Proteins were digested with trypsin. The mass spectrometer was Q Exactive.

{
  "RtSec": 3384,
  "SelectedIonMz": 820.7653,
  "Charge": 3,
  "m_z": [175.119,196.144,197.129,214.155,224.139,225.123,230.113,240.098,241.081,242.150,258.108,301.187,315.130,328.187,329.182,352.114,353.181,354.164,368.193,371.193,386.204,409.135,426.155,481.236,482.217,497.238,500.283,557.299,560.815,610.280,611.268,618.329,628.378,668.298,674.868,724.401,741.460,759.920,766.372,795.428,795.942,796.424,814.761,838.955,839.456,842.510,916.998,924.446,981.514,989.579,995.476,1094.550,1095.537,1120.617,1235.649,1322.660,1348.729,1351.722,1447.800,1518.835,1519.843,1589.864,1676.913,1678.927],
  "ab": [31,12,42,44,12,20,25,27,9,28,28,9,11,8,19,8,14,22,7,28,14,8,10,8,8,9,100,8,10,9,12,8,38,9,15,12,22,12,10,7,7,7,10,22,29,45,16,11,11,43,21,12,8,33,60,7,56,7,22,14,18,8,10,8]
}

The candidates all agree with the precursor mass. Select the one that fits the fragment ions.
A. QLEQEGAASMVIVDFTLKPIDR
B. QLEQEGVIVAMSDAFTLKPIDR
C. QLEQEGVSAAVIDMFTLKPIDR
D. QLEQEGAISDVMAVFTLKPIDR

C

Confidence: confident
What each peak is: 175.12 = y1+, 500.28 = y4+, 628.38 = y5+, 741.46 = y6+, 842.51 = y7+, 989.58 = y8+, 1120.62 = y9+, 560.82 = y9++, 1235.65 = y10+, 618.33 = y10++, 1348.73 = y11+, 674.87 = y11++, 1447.80 = y12+, 724.40 = y12++, 1518.84 = y13+, 759.92 = y13++, 1589.86 = y14+, 1676.91 = y15+, 838.96 = y15++, 917.00 = y17++, 981.51 = y18++, 242.15 = b2+, 371.19 = b3+, 386.20 = y3-NH3+, 224.14 = b2-H2O+, 225.12 = b2-NH3+, 353.18 = b3-H2O+, 354.16 = b3-NH3+, 481.24 = b4-H2O+, 610.28 = b5-H2O+, 611.27 = b5-NH3+, 766.37 = b7-H2O+, 924.45 = b9-H2O+, 995.48 = b10-H2O+, 1094.55 = b11-H2O+, 1095.54 = b11-NH3+, 1322.66 = b13-H2O+, 214.16 = a2+, 814.76 = precursor-H2O+++, 230.11 = internal SAA, 240.10 = internal EQ-H2O, 258.11 = internal EQ, 315.13 = internal QEG, 328.19 = internal VID, 329.18 = internal VSAA, 839.46 = y15++ 13C, 1519.84 = y13+ 13C